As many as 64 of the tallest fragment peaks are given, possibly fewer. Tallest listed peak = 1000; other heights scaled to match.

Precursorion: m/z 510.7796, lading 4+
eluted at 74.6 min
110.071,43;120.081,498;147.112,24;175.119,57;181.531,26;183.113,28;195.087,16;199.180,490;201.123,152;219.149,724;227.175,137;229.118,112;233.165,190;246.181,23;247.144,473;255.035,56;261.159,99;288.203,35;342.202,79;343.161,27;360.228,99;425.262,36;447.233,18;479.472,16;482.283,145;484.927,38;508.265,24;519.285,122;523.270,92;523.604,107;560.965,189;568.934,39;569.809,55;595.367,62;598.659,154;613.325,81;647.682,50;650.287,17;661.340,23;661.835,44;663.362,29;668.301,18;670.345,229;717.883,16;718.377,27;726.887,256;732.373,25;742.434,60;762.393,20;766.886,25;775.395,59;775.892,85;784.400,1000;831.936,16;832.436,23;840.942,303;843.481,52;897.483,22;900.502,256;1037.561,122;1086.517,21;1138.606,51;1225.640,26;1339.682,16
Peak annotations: 110.071 is H immonium, 120.081 is F immonium, 175.119 is y1, 195.087 is int(HG), 199.180 is int(LI-CO), 201.123 is int(ID-CO), 219.149 is a2, 227.175 is int(LI), 229.118 is int(ID), 233.165 is int(FL-CO), 247.144 is b2, 261.159 is int(FL), 288.203 is y2, 342.202 is int(LID), 343.161 is int(DLN), 360.228 is b3, 425.262 is y3, 447.233 is y12+++, 482.283 is y4, 484.927 is y13+++, 519.285 is y9++, 523.270 is y14+++, 523.604 is y14+++ isotope, 560.965 is y15+++, 569.809 is y10++, 595.367 is y5, 598.659 is y16+++, 613.325 is y11++, 647.682 is y17+++, 661.340 is y12-H2O++, 661.835 is y12-NH3++, 670.345 is y12++, 717.883 is y13-H2O++, 718.377 is y13-NH3++, 726.887 is y13++, 742.434 is y6, 775.395 is y14-H2O++, 775.892 is y14-NH3++, 784.400 is y14++, 831.936 is y15-H2O++, 832.436 is y15-NH3++, 840.942 is y15++, 843.481 is y7, 897.483 is y16++, 900.502 is y8, 1037.561 is y9, 1138.606 is y10, 1225.640 is y11, 1339.682 is y12
Likeliest peptide: VFLIDLNSTHGTFLGHIR, probability 99%
Modifications: none
Molecular formula: C94H146N26O25
Calculated monoisotopic mass: 2039.0952 Da
Matched intensity: 95%
Backbone bonds with an ion: 17 of 17
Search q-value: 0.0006
Protein: Nuclear inhibitor of protein phosphatase 1 (PPP1R8, Q12972)
Residues: 83-100

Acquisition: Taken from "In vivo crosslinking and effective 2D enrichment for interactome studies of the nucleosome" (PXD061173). Sample origin: Homo sapiens. Experimental condition: strain: K562; material: whole cells; treatment: in vivo crosslinking with DSBSO; dose: 2 mM DSBSO; extract: DBCO bead affinity enrichment of crosslinked peptides, size exclusion fractionation; fraction: SEC fraction 10. Digestion enzyme: trypsin. Note that the data were acquired on Orbitrap Eclipse with HCD fragmentation.